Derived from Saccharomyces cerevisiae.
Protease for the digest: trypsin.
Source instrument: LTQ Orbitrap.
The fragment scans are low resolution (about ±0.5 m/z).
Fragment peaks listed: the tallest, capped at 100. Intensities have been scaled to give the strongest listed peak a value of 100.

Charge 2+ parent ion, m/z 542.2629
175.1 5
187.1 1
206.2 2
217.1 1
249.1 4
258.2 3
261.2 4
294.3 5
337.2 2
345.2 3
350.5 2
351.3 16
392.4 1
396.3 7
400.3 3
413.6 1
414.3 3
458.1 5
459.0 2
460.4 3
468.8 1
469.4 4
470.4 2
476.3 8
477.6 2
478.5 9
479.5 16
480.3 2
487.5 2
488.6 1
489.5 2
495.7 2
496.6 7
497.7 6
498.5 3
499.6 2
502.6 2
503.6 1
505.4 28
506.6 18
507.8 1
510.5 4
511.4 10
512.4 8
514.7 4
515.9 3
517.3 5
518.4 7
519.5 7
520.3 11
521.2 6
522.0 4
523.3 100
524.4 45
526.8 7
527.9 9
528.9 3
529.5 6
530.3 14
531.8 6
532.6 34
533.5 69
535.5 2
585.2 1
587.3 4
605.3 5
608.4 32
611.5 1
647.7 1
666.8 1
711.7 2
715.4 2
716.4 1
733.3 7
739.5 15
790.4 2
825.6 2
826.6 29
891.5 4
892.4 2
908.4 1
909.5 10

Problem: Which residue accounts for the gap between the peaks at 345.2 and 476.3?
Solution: Measured gap 131.1 versus residue mass 131.0: a match to methionine (M).

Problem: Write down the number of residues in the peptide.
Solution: 10 residues.

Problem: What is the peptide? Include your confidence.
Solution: AGESMEQGLR(+6.02)
Confidence in the match: 99%

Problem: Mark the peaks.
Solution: y2+ = 294.3 | y3+ = 351.3 | y4+ = 479.5 | y5+ = 608.4 | y6+ = 739.5 | y7+ = 826.6 | y8++ = 478.5 | b3+ = 258.2 | b4+ = 345.2 | b5+ = 476.3 | b6+ = 605.3 | b7+ = 733.3 | b6-H2O+ = 587.3 | precursor-H2O++ = 533.5 | y4+ isotope = 480.3